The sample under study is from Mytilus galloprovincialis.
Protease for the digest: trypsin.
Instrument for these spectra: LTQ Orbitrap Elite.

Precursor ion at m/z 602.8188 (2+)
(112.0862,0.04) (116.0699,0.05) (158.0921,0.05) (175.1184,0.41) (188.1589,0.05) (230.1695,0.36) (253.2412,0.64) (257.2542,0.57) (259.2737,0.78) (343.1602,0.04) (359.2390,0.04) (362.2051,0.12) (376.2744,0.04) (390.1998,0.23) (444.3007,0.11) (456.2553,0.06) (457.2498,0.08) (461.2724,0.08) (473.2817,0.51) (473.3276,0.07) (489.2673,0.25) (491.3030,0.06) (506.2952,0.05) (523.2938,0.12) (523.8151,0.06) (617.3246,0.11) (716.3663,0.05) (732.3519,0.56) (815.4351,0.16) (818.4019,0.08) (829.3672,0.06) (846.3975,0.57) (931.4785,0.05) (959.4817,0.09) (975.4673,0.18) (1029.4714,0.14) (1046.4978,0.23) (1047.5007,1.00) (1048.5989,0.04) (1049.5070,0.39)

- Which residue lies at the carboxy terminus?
  The residue is arginine (R).

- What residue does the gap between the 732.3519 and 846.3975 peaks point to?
  gap=114.0456; residue=asparagine (N); residue mass=114.0429

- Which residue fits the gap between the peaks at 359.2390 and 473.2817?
  A residue mass of 114.0429, that of asparagine (N), matches the observed gap of 114.0427.

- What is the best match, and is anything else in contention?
  [+229.1629]-C[+57.0215]VQDNLAR (very high)

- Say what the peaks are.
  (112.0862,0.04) [imm R-NH3] (116.0699,0.05) [?] (158.0921,0.05) [y1-NH3] (175.1184,0.41) [y1] (188.1589,0.05) [?] (230.1695,0.36) [cleaved tag] (253.2412,0.64) [?] (257.2542,0.57) [?] (259.2737,0.78) [?] (343.1602,0.04) [VQD internal] (359.2390,0.04) [y3] (362.2051,0.12) [a1] (376.2744,0.04) [?] (390.1998,0.23) [b1] (444.3007,0.11) [?] (456.2553,0.06) [y4-NH3] (457.2498,0.08) [?] (461.2724,0.08) [a2] (473.2817,0.51) [y4] (473.3276,0.07) [?] (489.2673,0.25) [b2] (491.3030,0.06) [?] (506.2952,0.05) [?] (523.2938,0.12) [?] (523.8151,0.06) [?] (617.3246,0.11) [b3] (716.3663,0.05) [y6] (732.3519,0.56) [b4] (815.4351,0.16) [y7] (818.4019,0.08) [a5] (829.3672,0.06) [b5-NH3] (846.3975,0.57) [b5] (931.4785,0.05) [a6] (959.4817,0.09) [b6] (975.4673,0.18) [?] (1029.4714,0.14) [?] (1046.4978,0.23) [?] (1047.5007,1.00) [?] (1048.5989,0.04) [?] (1049.5070,0.39) [?]

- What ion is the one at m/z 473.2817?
  The peak at m/z 473.2817 is y4: the last 4 residues (NLAR), charge 1+.

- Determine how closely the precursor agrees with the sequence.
  m/z (calc) = 602.8189; error = -0.2 ppm.

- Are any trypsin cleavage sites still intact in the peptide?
  No, none.

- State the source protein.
  SCO-spondin (MGAL_10B040589, A0A8B6DPQ0), residues 839 to 846.